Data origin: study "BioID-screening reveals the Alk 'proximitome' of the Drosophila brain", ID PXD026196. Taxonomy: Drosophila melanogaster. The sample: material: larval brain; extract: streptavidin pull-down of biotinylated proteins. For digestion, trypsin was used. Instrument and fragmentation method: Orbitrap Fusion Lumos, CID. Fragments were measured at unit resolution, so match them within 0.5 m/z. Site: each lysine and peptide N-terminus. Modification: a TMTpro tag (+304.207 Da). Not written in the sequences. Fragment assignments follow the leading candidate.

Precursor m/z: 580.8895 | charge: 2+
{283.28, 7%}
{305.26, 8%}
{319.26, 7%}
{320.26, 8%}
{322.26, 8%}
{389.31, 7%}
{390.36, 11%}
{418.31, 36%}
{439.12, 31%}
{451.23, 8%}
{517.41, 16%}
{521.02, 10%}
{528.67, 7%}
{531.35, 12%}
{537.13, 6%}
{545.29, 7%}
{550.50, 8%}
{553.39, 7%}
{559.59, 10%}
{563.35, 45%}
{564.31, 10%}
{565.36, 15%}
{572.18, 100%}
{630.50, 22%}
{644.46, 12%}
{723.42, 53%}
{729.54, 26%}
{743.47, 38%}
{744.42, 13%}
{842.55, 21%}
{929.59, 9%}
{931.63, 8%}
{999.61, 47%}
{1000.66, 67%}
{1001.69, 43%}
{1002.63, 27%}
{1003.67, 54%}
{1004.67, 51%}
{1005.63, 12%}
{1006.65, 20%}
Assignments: y3 +SGR at 319.26 | y5 +VL at 531.35 | y6 +I at 644.46 | y7 +V at 743.47 | b1 +I at 418.31 | b2 +V at 517.41 | b3 +I at 630.50 | b4 +V at 729.54 | b5 +L at 842.55 | b6 +S at 929.59 | a1 at 390.36 | precursor-H2O^2 at 572.18 | y7 M+1 at 744.42
First choice: IVIVLSGR
Certainty: 0.99
Modified residues: only the fixed ones
Chemical formula: C47[13C]7H98N12[15N]2O13
Intensity explained: 36%
Cleavages seen: 6 of 7
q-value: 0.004
Neutral mass: 1159.764 Da
Stretches of unproven order: G7-R8